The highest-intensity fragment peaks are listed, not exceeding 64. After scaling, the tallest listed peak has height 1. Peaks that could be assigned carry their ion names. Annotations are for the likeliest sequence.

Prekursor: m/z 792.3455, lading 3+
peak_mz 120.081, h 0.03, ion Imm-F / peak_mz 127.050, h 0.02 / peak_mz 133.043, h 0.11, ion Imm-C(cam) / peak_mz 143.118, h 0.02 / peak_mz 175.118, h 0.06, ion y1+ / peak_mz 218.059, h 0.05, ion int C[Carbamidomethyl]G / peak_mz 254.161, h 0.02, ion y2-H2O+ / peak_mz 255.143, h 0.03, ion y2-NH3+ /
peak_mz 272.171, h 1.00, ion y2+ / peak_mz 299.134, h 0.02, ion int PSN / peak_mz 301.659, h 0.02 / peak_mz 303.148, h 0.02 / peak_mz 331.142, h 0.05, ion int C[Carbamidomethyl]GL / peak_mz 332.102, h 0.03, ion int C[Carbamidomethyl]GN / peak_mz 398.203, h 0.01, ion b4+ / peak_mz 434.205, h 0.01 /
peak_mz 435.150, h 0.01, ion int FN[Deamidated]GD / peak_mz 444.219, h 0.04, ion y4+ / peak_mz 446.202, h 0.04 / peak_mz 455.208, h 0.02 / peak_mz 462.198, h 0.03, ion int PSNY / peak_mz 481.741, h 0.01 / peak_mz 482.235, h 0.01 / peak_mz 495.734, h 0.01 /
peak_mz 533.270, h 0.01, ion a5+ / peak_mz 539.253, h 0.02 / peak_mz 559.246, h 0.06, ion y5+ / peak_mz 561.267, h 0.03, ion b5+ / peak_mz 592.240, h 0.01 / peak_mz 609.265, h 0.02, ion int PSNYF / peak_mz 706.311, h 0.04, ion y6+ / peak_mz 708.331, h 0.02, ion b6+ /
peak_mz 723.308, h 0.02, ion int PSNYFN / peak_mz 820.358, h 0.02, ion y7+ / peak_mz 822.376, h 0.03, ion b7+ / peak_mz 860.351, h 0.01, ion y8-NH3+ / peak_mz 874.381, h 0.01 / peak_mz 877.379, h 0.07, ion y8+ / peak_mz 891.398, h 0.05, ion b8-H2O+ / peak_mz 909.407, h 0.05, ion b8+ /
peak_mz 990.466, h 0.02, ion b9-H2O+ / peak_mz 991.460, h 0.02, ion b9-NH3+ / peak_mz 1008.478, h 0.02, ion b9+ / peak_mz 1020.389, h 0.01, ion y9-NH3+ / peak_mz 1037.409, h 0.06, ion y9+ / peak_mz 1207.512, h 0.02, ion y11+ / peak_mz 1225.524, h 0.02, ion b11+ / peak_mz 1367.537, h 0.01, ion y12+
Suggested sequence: VPSNYFNSVC[Carbamidomethyl]GLC[Carbamidomethyl]GNFN[Deamidated]GDPR 99%
Modified residues: carbamidomethylation on C10, carbamidomethylation on C13 and deamidation on N17; Error: +1.7 ppm; Matched intensity: 91%; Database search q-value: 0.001; Protein match: Mucin-2 (Fcgbpl1, E9PVG8); Protein positions: 575-595

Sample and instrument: Sample: Mus musculus. The proteins underwent trypsin digestion. Acquisition: HCD on Q Exactive HF.